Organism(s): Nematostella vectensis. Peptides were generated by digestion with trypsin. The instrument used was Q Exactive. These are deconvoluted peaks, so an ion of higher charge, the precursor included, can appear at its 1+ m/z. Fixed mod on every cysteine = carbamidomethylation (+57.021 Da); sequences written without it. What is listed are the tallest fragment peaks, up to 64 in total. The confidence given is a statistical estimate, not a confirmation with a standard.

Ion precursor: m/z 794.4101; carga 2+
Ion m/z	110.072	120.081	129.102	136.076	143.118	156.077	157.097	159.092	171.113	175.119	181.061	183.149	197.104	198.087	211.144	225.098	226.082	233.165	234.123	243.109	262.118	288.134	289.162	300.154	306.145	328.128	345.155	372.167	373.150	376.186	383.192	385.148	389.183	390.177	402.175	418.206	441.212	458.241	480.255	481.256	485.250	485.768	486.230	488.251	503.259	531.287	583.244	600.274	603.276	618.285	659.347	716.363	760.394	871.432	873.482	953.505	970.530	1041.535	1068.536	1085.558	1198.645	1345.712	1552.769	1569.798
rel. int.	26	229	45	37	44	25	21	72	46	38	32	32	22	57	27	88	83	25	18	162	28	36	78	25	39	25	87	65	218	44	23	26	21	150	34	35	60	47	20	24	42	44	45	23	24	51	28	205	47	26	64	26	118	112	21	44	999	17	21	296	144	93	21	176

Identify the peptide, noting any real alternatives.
{"QNFLDPLTQLENR": "99%"}

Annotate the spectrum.
120.081 -> Imm-F | 175.119 -> y1 | 183.149 -> internal-PL-28 | 211.144 -> internal-PL | 225.098 -> b2-18 | 226.082 -> b2-17 | 234.123 -> internal-NF-28 | 243.109 -> b2 | 262.118 -> internal-NF | 289.162 -> y2 | 372.167 -> b3-18 | 373.150 -> b3-17 | 376.186 -> internal-FLD | 390.177 -> b3 | 418.206 -> y3 | 485.250 -> b4-18 | 485.768 -> y8^2 | 486.230 -> b4-17 | 503.259 -> b4 | 531.287 -> y4 | 600.274 -> b5-18 | 618.285 -> b5 | 659.347 -> y5 | 760.394 -> y6 | 873.482 -> y7 | 953.505 -> y8-17 | 970.530 -> y8 | 1068.536 -> y9-17 | 1085.558 -> y9 | 1198.645 -> y10 | 1345.712 -> y11